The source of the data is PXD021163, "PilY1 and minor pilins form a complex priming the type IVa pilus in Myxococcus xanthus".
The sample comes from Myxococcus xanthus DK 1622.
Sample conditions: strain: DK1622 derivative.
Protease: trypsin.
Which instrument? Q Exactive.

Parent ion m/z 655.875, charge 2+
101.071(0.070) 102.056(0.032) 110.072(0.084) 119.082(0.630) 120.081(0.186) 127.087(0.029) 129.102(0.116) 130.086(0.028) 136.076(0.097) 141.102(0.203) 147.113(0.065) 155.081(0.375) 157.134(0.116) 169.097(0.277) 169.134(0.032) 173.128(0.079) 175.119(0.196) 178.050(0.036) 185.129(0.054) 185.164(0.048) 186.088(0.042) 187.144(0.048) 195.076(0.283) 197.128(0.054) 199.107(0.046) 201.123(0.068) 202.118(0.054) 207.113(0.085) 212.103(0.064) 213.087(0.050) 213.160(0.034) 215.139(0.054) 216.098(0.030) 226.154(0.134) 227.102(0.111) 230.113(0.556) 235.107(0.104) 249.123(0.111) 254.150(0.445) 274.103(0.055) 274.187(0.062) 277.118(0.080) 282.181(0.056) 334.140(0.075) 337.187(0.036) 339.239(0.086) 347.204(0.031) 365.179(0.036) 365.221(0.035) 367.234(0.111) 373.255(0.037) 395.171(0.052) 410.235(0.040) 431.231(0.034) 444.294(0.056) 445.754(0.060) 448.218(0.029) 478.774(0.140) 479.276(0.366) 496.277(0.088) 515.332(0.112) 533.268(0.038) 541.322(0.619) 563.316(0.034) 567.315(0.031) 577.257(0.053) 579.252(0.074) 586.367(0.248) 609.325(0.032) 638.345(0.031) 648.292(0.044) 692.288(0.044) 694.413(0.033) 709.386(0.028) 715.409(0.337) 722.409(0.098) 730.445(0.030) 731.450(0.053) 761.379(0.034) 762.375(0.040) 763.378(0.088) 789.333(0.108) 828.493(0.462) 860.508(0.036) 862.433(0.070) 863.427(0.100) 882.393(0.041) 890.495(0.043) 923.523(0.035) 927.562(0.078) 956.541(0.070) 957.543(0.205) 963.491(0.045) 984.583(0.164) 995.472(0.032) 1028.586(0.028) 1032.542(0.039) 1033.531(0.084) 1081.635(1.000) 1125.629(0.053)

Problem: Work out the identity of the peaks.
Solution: 175.119 = y1+ | 274.187 = y2+ | 373.255 = y3+ | 444.294 = y4+ | 515.332 = y5+ | 586.367 = y6+ | 715.409 = y7+ | 828.493 = y8+ | 927.562 = y9+ | 984.583 = y10+ | 1081.635 = y11+ | 541.322 = y11++ | 230.113 = b2+ | 212.103 = b2-H2O+ | 213.087 = b2-NH3+ | 202.118 = a2+ | 254.150 = int PGV | 367.234 = int PGVL | 496.277 = int PGVLE | 567.315 = int PGVLEA | 101.071 = Q immonium | 102.056 = E immonium

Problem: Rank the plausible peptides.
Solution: TQPGVLEAAAVVR [99%]

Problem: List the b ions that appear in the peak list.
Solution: b2.

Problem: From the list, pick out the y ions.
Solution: y1, y2, y3, y4, y5, y6, y7, y8, y9, y10 and y11.

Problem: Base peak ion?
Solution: The m/z 1081.635 peak is y11+, meaning the last 11 residues (PGVLEAAAVVR), charge 1+.

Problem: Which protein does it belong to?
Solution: Non-ribosomal peptide synthetase/polyketide synthase (MXAN_3779, Q1D5W2), residues 6235 to 6247.